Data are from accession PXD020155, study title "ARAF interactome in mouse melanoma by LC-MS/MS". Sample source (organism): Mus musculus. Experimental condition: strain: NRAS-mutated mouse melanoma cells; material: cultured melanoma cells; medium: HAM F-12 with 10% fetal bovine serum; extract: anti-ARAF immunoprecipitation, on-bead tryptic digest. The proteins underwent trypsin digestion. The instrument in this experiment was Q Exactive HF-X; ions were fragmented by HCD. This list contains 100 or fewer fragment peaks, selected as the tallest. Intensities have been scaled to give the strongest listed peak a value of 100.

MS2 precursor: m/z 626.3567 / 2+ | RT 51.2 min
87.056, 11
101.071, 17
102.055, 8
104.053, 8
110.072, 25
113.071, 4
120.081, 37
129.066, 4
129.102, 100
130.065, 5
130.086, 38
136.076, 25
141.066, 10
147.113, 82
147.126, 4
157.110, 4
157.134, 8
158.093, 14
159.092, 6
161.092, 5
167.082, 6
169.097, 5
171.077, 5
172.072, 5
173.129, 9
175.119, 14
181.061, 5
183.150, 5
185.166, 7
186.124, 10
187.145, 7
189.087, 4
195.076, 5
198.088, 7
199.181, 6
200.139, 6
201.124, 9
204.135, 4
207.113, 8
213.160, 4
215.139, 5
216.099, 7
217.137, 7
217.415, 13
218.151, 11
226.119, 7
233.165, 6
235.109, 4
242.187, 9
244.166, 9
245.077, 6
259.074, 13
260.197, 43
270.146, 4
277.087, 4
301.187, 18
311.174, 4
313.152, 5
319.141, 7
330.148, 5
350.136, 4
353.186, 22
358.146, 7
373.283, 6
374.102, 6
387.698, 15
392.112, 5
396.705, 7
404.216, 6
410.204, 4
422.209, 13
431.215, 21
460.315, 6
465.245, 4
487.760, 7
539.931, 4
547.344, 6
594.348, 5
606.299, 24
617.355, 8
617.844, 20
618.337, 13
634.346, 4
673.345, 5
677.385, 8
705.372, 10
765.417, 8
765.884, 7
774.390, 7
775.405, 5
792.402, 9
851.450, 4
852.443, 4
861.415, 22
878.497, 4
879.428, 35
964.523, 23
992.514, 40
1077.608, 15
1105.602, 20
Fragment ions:
mz,ion
147.113,y1 +K
260.197,y2 +L
373.283,y3 +L
460.315,y4 +S
547.344,y5 +S
606.299,b6
705.372,b7 +V
353.186,b7^2
792.402,b8 +S
396.705,b8^2
879.428,b9 +S
992.514,b10 +L
1105.602,b11 +L
129.102,y1-H2O
130.086,y1-NH3
242.187,y2-H2O
1077.608,y11-H2O
774.390,b8-H2O
387.698,b8-H2O^2
861.415,b9-H2O
431.215,b9-H2O^2
487.760,b10-H2O^2
964.523,a10
617.355,precursor-H2O^2
617.844,precursor-NH3^2
173.129,int SL-CO
198.088,int GSA-H2O
201.124,int SL
207.113,int SF-CO
216.099,int GSA
235.109,int SF
120.081,immonium F
Proposed peptide: RGSASFVSSLLK
Confidence: 99%
Alternatives: n/a
Mods: none; Elemental formula: C55H94N16O17; Theoretical neutral mass: 1250.6983 Da; Precursor mass error: +0.4 ppm; Matched intensity: 58%; Protein: CDKN2A-interacting protein (Cdkn2aip, Q8BI72)